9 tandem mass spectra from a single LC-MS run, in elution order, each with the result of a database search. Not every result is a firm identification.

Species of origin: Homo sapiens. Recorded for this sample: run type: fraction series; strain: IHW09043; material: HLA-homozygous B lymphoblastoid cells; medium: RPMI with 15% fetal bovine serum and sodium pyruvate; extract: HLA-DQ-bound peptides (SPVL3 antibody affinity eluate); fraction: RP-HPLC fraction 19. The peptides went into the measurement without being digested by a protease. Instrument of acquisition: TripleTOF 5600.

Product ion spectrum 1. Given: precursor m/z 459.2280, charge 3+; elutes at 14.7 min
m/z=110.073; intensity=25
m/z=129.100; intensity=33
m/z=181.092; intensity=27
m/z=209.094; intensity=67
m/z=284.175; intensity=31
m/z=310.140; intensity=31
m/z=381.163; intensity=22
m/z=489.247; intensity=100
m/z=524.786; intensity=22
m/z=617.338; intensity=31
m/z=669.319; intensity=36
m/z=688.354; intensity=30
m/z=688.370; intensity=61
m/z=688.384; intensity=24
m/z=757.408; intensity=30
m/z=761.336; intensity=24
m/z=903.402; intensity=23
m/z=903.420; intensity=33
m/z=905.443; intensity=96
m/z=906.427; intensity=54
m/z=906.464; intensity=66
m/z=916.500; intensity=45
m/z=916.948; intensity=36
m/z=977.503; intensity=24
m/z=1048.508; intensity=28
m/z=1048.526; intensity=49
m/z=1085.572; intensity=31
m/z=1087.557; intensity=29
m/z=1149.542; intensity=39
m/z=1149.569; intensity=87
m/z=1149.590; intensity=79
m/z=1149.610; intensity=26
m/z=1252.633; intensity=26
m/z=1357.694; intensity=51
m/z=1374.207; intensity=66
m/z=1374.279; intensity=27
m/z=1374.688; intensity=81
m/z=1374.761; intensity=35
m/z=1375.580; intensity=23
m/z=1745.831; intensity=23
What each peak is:
H immonium	110.07
b2-H2O	209.09
y2	284.18
b3-H2O	310.14
y9(2+)	489.25
y5	617.34
y6	688.38
y8	906.46
y9	977.50
y10	1048.53
y11	1149.57
Interpretation: EPTAAAM(ox)AYGLHK
Est. probability: 0.99
Chemical formula: C60H94N16O19S
Error: +1.4 ppm
Intensity explained: 32%

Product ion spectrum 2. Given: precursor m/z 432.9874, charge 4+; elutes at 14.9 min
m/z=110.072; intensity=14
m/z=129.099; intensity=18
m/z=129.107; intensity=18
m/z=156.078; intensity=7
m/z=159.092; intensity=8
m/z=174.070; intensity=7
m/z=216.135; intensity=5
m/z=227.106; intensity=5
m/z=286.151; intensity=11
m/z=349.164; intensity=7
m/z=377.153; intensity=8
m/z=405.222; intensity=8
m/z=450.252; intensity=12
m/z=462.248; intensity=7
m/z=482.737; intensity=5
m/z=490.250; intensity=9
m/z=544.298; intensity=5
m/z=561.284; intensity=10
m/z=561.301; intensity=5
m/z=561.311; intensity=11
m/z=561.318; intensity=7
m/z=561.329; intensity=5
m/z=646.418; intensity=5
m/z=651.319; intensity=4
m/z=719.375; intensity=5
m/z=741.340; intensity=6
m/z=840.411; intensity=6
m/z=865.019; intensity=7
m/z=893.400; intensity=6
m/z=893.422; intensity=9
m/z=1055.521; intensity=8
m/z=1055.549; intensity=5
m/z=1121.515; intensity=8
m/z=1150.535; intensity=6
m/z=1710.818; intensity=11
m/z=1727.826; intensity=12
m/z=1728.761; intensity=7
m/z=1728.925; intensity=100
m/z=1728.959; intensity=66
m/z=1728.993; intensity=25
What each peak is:
H immonium	110.07
y1	156.08
W immonium	159.09
b2	286.15
a3	405.22
b4-NH3	544.30
b4	561.31
y5	741.34
y6	840.41
y8	1055.55
prec	1728.93
Interpretation: REFKLSKVWRDQH
Est. probability: 0.99
Chemical formula: C78H121N25O20
Error: -0.9 ppm
Intensity explained: 37%

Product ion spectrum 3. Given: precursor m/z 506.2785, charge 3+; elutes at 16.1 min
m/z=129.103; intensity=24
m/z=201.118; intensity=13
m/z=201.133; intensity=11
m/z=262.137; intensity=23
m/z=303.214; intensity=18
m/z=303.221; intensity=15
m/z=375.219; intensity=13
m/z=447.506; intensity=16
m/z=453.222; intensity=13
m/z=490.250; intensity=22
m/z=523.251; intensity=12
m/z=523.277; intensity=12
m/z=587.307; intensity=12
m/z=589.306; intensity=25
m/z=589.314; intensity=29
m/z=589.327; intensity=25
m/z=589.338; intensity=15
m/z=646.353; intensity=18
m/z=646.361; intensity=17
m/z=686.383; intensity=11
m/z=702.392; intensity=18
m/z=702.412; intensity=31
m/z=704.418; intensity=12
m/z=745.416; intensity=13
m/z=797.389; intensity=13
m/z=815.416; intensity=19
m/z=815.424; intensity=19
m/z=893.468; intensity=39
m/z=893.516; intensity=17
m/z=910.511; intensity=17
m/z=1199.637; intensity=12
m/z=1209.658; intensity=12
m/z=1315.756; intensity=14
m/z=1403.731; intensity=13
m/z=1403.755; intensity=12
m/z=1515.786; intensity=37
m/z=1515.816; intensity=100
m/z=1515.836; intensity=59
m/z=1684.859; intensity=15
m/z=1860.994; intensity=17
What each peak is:
y1-H2O	129.10
y2	262.14
y3	375.22
y4	490.25
y5	589.31
y6	702.41
b8	815.42
b9-H2O	910.51
Interpretation: VEKVSGSQIVDIDK
Est. probability: 0.90
Chemical formula: C65H113N17O24
Error: -0.5 ppm
Intensity explained: 21%

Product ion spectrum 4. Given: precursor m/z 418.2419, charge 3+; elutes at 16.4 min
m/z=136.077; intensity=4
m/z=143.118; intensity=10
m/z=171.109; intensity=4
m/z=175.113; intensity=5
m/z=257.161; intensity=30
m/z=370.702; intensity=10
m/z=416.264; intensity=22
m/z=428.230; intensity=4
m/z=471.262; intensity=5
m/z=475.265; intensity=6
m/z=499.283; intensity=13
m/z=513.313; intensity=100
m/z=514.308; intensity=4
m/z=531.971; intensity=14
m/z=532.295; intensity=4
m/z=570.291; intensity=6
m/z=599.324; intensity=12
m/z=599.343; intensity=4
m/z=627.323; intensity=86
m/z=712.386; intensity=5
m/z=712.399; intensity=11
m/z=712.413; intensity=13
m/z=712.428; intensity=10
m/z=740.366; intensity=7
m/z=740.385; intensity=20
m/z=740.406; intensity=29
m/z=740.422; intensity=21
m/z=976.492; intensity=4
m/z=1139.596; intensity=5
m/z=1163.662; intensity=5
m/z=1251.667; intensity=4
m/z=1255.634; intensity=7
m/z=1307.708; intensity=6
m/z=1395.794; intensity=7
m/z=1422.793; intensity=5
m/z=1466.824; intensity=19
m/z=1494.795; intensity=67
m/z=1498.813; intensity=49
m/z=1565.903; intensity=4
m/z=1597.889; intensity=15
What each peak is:
y5(2+)	257.16
b8(2+)	370.70
y4	416.26
b4	428.23
y5	513.31
b6	570.29
a7	599.32
b7	627.32
a8	712.41
b8	740.41
Interpretation: REAAAAGLPGLAR
Est. probability: 0.90
Chemical formula: C53H93N19O16
Error: -0.7 ppm
Intensity explained: 48%

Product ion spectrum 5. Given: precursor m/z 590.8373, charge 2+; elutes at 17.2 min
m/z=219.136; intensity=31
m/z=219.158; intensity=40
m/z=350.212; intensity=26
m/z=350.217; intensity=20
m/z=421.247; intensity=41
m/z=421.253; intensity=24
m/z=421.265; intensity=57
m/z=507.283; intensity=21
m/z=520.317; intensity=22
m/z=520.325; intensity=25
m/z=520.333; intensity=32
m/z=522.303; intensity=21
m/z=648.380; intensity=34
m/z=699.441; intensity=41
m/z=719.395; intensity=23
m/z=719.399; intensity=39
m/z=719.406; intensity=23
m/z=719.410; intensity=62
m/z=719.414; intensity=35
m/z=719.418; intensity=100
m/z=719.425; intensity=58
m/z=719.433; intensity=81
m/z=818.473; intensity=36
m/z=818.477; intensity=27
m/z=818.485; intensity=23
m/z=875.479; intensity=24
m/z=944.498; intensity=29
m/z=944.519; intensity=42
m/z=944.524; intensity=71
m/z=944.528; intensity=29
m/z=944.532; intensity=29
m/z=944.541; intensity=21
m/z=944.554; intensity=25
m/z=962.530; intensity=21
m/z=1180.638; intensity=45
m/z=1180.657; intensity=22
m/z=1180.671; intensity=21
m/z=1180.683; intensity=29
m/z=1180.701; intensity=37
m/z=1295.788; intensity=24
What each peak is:
y2	219.14
b3	350.22
b4	421.25
b5	520.33
b12-H2O(2+)	522.30
b7	648.38
b8	719.42
b9	818.49
b11-H2O	944.53
b11	962.53
prec	1180.66
Interpretation: LVHAVAGAVGSVT
Est. probability: 0.99
Chemical formula: C52H89N15O16
Error: -1.0 ppm
Intensity explained: 25%

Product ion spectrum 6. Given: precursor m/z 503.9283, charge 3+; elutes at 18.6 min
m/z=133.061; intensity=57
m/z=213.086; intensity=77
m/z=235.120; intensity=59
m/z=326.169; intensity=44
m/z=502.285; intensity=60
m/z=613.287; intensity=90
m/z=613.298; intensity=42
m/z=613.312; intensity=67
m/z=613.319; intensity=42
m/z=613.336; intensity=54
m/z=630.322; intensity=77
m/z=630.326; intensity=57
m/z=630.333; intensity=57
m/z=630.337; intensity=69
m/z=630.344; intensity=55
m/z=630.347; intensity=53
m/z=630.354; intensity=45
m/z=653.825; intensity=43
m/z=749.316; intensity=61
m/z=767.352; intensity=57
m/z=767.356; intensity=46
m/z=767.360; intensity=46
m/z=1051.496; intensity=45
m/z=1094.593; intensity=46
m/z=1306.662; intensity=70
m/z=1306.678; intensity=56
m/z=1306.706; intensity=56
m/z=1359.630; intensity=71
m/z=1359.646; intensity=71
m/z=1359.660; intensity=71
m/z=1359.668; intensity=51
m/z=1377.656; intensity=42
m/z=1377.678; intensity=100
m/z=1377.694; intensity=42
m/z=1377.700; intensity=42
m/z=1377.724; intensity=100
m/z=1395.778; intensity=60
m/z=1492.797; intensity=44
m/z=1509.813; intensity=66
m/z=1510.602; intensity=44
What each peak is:
y1	133.06
b3	326.17
y6-NH3	613.31
y6	630.33
b7	767.36
b12	1306.68
b13	1377.72
Interpretation: LPDPQESIQRAAAN
Est. probability: 0.90
Chemical formula: C63H104N20O23
Error: +3.1 ppm
Intensity explained: 18%

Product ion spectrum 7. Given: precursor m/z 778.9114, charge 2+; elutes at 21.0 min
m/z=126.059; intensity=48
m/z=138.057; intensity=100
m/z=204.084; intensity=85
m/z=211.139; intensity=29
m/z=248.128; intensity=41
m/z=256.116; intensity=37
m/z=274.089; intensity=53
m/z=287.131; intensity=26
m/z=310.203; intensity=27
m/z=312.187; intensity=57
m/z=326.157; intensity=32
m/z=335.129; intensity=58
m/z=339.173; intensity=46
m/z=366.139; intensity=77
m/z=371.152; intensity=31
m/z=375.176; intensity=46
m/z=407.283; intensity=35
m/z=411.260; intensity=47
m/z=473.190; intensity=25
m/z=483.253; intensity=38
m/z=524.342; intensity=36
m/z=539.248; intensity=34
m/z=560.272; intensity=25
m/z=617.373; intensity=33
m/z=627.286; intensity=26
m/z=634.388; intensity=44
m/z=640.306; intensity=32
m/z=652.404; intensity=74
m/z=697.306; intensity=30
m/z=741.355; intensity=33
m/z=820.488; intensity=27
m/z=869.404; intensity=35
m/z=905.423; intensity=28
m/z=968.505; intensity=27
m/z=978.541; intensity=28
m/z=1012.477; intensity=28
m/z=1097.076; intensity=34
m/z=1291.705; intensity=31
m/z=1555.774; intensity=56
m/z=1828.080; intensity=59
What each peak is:
y2	248.13
b3	312.19
b4	411.26
b5	524.34
b6-H2O	634.39
b6	652.40
b8	820.49
y9	905.42
b13-H2O	1291.71
Interpretation: TPIVIQPASATETTQ
Est. probability: 0.90
Chemical formula: C67H113N17O25
Error: -0.7 ppm
Intensity explained: 23%

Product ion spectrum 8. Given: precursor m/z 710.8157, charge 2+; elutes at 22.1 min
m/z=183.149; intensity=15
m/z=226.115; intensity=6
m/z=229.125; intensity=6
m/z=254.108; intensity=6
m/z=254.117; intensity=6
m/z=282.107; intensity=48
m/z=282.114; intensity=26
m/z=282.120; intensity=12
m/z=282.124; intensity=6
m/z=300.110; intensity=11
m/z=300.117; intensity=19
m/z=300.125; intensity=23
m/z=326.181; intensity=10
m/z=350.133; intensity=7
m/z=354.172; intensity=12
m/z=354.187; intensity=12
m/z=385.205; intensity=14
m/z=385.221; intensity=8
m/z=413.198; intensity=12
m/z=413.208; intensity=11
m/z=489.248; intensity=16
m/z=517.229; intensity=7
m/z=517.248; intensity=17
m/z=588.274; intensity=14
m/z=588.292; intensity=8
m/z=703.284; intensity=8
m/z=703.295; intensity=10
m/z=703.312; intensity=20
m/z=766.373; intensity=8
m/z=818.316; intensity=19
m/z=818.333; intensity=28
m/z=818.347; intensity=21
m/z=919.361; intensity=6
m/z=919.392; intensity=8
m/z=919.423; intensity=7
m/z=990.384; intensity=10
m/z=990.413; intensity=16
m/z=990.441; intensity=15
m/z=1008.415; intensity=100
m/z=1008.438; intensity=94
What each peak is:
b3-H2O	282.11
b3	300.12
int. YAD	350.13
a4	385.21
b4	413.21
b9	766.37
y11-H2O	990.41
y11	1008.44
Interpretation: DSPIPGAGAYADDTA
Est. probability: 0.60

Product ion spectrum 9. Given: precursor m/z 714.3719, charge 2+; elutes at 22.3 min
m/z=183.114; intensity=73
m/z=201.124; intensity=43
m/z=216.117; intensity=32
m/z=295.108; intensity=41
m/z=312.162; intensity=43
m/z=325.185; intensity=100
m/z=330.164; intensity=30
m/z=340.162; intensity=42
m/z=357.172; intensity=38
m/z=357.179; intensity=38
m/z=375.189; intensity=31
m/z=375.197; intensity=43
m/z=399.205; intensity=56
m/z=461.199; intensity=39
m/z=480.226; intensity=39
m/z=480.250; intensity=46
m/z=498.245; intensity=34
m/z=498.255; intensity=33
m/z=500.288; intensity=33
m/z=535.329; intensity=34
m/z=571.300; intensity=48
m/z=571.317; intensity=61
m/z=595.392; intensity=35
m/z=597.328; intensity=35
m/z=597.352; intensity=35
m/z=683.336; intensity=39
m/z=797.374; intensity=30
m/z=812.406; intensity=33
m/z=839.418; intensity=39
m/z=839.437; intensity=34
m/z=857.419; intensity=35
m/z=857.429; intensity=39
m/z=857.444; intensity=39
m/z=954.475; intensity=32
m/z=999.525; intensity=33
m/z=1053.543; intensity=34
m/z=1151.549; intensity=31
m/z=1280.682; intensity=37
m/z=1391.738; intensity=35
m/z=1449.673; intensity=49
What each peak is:
b2-H2O	183.11
b2	201.12
int. PVQ	325.19
b3	330.16
int. GANP	340.16
y3-H2O	357.18
y3	375.19
b5-H2O	498.26
y5	571.32
b6-H2O	597.33
b9-H2O	839.42
b9	857.43
b10	954.48
y10	999.53
b11	1053.54
b13	1280.68
Interpretation: VTEVSVGANPVQVE
Est. probability: 0.99
Chemical formula: C61H102N16O23
Error: -0.8 ppm
Intensity explained: 43%